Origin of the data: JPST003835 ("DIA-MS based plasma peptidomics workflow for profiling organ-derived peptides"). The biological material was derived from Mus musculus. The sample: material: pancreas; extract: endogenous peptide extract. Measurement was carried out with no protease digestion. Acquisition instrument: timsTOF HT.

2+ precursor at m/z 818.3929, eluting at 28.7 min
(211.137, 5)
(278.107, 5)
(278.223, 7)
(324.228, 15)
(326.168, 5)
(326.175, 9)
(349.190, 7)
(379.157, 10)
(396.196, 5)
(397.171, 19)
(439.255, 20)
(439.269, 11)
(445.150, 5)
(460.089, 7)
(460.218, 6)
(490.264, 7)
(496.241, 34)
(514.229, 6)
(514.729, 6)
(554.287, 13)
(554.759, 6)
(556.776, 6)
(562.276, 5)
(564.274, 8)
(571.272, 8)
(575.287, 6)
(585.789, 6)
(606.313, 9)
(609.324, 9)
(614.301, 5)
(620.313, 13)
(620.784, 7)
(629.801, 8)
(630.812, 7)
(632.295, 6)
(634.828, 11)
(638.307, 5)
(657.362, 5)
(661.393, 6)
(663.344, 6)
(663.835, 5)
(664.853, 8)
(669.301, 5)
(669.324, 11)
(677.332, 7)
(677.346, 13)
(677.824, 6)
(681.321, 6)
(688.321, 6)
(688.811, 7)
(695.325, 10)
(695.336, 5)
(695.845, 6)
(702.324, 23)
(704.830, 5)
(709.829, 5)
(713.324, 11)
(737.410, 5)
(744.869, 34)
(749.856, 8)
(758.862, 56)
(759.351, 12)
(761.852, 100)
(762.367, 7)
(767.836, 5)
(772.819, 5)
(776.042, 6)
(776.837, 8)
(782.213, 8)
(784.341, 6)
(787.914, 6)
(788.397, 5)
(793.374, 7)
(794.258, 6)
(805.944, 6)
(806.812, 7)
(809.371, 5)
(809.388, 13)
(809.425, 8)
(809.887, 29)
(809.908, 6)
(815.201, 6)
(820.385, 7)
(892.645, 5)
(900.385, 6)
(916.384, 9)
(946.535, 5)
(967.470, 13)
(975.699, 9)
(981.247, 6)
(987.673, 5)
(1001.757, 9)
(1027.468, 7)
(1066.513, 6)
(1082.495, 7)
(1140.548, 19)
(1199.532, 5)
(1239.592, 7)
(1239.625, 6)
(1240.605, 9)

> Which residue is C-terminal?
T = threonine.

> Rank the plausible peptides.
LPLDDDDDKIVGGYT, probability 99%

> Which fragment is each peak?
761.852 is y14++, 758.862 is b14++, 496.241 is y5, 809.887 is p-NH3++, 439.255 is b4, 397.171 is y4, 1140.548 is b10, 324.228 is b3, 554.287 is b5, 620.313 is b11++, 967.470 is y9, 809.388 is p-H2O++, 713.324 is y13++, 379.157 is y4-H2O, 609.324 is y6, 749.856 is b14-H2O++, 1027.468 is b9, 677.332 is b13++, 1082.495 is y10, 514.729 is b9++ 13C, 784.341 is b7, 1239.625 is b11, 514.229 is b9++, 669.301 is b6, 737.410 is y7